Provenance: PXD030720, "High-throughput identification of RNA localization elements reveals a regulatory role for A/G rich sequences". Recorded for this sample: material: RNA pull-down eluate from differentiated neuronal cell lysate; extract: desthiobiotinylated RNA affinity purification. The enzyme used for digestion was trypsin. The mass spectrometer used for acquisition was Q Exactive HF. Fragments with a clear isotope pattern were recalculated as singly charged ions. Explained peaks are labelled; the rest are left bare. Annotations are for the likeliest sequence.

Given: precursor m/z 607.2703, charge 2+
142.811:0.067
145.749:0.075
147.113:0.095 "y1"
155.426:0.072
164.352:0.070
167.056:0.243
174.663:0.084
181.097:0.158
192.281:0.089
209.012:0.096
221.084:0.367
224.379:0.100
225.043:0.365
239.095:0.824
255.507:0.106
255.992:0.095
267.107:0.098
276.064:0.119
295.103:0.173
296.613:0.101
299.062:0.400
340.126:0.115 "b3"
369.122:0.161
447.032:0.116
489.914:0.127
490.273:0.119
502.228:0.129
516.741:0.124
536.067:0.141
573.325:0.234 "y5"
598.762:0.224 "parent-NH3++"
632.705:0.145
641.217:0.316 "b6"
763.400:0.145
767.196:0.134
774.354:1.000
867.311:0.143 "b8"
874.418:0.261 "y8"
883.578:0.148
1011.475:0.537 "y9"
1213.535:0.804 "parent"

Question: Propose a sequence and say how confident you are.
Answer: DSHADDPESIK (confidence 99%)

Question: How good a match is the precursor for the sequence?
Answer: Since the calculated m/z is 607.2702, the error works out to +0.2 ppm.